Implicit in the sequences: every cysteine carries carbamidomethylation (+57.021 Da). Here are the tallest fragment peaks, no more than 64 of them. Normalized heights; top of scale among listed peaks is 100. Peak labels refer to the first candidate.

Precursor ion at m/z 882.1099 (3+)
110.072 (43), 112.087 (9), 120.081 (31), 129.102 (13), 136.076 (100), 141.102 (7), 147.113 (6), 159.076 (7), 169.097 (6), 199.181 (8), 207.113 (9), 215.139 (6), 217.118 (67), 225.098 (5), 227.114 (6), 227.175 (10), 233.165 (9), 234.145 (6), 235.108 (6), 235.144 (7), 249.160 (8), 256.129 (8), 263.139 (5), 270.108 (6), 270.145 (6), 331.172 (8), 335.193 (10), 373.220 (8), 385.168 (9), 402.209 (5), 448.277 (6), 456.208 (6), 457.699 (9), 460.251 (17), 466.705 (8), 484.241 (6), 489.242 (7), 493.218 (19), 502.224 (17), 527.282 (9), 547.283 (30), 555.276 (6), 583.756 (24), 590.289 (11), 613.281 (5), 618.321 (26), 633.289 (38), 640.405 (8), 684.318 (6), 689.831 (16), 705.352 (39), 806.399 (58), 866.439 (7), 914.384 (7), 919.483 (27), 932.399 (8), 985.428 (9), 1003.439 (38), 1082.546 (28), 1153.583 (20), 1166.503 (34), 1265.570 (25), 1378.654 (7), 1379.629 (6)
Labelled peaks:
217.118  y2 +PT
373.220  y3 +R
460.251  y4 +S
547.283  y5 +S
618.321  y6 +A
705.352  y7 +S
806.399  y8 +T
919.483  y9 +L
1082.546  y10 +Y
1153.583  y11 +A
169.097  b2 +AP
256.129  b3 +S
456.208  b5 +AE
555.276  b6 +V
684.318  b7 +E
932.399  b9 +M[+15.9949]T
1003.439  b10 +A
1166.503  b11 +Y
1265.570  b12 +V
1378.654  b13 +L
914.384  b9-H2O
985.428  b10-H2O
141.102  a2
527.282  a6
159.076  internal SA
199.181  internal LL-CO
207.113  internal AY-CO
215.139  internal LT
227.175  internal LL
235.108  internal AY
235.144  internal YV-CO
263.139  internal YV
331.172  internal SSR
385.168  internal PSAE
402.209  internal ASSR
484.241  internal PSAEV
613.281  internal PSAEVE
112.087  imm. R-NH3
136.076  imm. Y
Possible sequences: {"APSAEVEM[+15.9949]TAYVLLAYLTSASSRPT": 0.98}
Mods: oxidation on M8
Calculated mass: 2643.3102 Da
Error: -0.9 ppm
Intensity explained: 68%
Specificity: one end was not made by the enzyme
Order not shown by the fragments: A1-P2, A4-E5, M8-T9, P24-T25

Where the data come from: Sampled organism(s): Rattus norvegicus. Digestion enzyme: trypsin.